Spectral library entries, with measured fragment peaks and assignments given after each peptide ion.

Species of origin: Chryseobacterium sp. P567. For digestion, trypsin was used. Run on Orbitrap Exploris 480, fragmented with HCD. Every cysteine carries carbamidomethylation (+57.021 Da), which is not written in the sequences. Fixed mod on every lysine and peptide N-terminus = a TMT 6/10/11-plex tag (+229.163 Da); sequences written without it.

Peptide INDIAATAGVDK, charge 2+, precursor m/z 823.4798
[572.32,100%] = b3
[230.17,80%] = intact tag
[376.28,76%] = y1
[961.55,34%] = y8
[756.44,34%] = b5
[1074.63,31%] = y9
[685.41,31%] = b4
[343.25,27%] = b1
[1491.84,26%]
[1270.68,25%] = b11
[827.48,25%] = b6
[890.51,25%] = y7
[819.48,24%] = y6
[647.39,24%] = y4
[1489.83,22%]
[315.26,21%] = a1
[1303.70,20%] = y11
[718.43,19%] = y5
[1488.84,18%]
[491.30,17%] = y2
[814.47,17%] = precursor-H2O++
[928.53,15%] = b7
[202.08,13%]
[1056.59,12%] = b9
[276.17,12%]
[457.30,11%] = b2
[999.57,10%] = b8
[1155.66,9%] = b10
[1416.80,7%]
[981.56,7%] = b8-H2O
[1189.66,7%] = y10
[1487.84,7%]
[910.52,6%] = b7-H2O
[173.15,6%]
[500.34,5%]
[801.46,5%] = y6-H2O
[590.37,5%] = y3
[1288.70,4%]
[1471.82,4%]
[1473.82,4%]
Est. probability: 99%

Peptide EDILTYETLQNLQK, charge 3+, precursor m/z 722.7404
[136.08,100%] = imm. Y
[504.33,99%] = y2
[801.45,94%] = b5
[376.28,74%] = y1
[700.41,71%] = b4
[783.44,63%] = b5-H2O
[731.46,62%] = y4
[617.42,45%] = y3
[1093.56,44%] = b7
[587.32,42%] = b3
[1176.60,40%] = b8-H2O
[230.17,33%] = intact tag
[859.52,32%] = y5
[964.52,32%] = b6
[474.24,29%] = b2
[842.49,27%] = y5-NH3
[1194.61,27%] = b8
[487.31,22%] = y2-NH3
[376.15,20%] = int(TYE-H2O)
[473.76,18%]
[946.51,18%] = b6-H2O
[392.23,16%]
[293.11,16%] = int(YE)
[714.43,14%] = y4-NH3
[187.14,14%] = int(LT-CO)
[213.09,11%]
[265.12,11%] = int(TY)
[237.12,11%] = int(TY-CO)
[757.42,10%]
[202.08,9%]
[394.16,9%] = int(TYE)
[1150.59,9%]
[486.32,9%] = y2-H2O
[401.23,9%]
[597.81,9%]
[242.15,9%] = int(LQ)
[243.11,9%] = int(QN)
[421.26,9%]
[356.19,8%] = int(LQN)
[215.14,8%] = int(LT)
Est. probability: 99%

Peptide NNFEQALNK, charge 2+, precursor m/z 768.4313
[230.17,100%] = intact tag
[428.31,81%]
[759.92,61%] = precursor-NH3++
[740.45,58%]
[1378.73,46%]
[329.24,46%]
[862.42,43%] = b5
[202.08,29%]
[376.28,28%] = y1
[933.46,28%] = b6
[734.37,28%] = b4
[639.40,26%]
[490.32,26%] = y2
[1381.74,26%]
[674.44,21%] = y4
[458.26,20%] = b2
[344.21,20%] = b1
[1046.55,19%] = b7
[603.40,19%] = y3
[802.50,18%] = y5
[1377.74,18%]
[931.54,16%] = y6
[605.32,15%] = b3
[715.36,14%]
[577.33,14%] = a3
[834.43,14%] = a5
[301.24,13%]
[1306.70,12%]
[1160.59,11%] = b8
[1361.71,11%]
[1178.60,11%]
[759.43,11%] = precursor-H2O++
[1078.61,11%] = y7
[1161.57,10%]
[400.31,10%]
[1192.65,10%] = y8
[736.41,9%]
[159.09,9%]
[120.08,8%] = imm. F
[1363.72,8%]
Est. probability: 99%

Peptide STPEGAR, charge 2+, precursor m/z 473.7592
[789.39,100%]
[175.12,75%] = y1
[303.18,62%] = y3
[392.75,62%]
[701.37,56%] = b5
[418.25,53%] = b2
[644.35,50%] = b4
[788.39,45%]
[230.17,42%] = intact tag
[451.75,38%]
[311.72,37%]
[158.09,32%] = y1-NH3
[311.22,28%]
[529.27,27%] = y5
[622.44,25%]
[392.25,25%]
[717.35,22%]
[621.43,22%]
[616.35,21%] = a4
[772.41,21%] = b6
[464.76,20%] = precursor-H2O++
[744.41,19%] = a6
[317.20,17%] = b1
[286.15,16%] = y3-NH3
[512.25,14%] = y5-NH3
[112.09,14%] = imm. R-NH3
[202.08,13%]
[467.32,13%]
[630.32,11%] = y6
[116.07,11%]
[390.26,10%] = a2
[464.31,10%]
[466.32,9%]
[229.13,9%] = y2-NH3
[115.09,8%]
[258.16,8%]
[771.36,8%]
[289.21,8%] = a1
[745.35,7%]
[374.22,7%]
Est. probability: 95%